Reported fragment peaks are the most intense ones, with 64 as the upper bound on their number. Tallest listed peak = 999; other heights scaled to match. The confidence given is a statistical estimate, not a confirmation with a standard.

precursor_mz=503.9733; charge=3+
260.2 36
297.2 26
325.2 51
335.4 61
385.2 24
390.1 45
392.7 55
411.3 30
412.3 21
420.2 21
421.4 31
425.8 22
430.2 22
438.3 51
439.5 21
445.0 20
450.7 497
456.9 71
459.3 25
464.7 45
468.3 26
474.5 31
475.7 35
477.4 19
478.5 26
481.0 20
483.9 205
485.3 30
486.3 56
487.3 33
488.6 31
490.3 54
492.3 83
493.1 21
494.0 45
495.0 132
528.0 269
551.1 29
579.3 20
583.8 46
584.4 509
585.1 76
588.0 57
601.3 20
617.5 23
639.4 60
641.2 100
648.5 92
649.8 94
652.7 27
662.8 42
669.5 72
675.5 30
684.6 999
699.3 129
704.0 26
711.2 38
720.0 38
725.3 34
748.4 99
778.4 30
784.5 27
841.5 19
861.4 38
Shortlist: {"AASILAAKDPLQALK": "very high, 99%"}
Calculated mass: 1508.8926 Da
Mass error: +3.6 ppm
Matched intensity: 52%
Bonds covered: 9 of 14
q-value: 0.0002
Order not fixed by the main ion series: A7-K8, P10-L11, Q12-A13, L14-K15
Ion assignments: y13(2+) at 684.6, y11(2+) at 584.4, y13-18(3+) at 450.7, y10(2+) at 528.0, y12(2+) at 641.2, y9(2+) at 492.3, y6 at 669.5, y2 at 260.2, y7 at 784.5, y4 at 459.3, b9 at 841.5

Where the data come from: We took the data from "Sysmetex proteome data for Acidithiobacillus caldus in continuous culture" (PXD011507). The sample was prepared from Acidithiobacillus caldus. Experimental condition: strain: DSM 8584; genome: GCF_000175575.2; setting: axenic continuous culture, 38 °C; medium: Mackintosh basal salt medium with 5 mM potassium tetrathionate, pH 2.0. Protease: trypsin. Instrument and fragmentation method: LTQ Orbitrap Elite, CID. Low-resolution MS/MS; allow 0.5 m/z on fragment masses.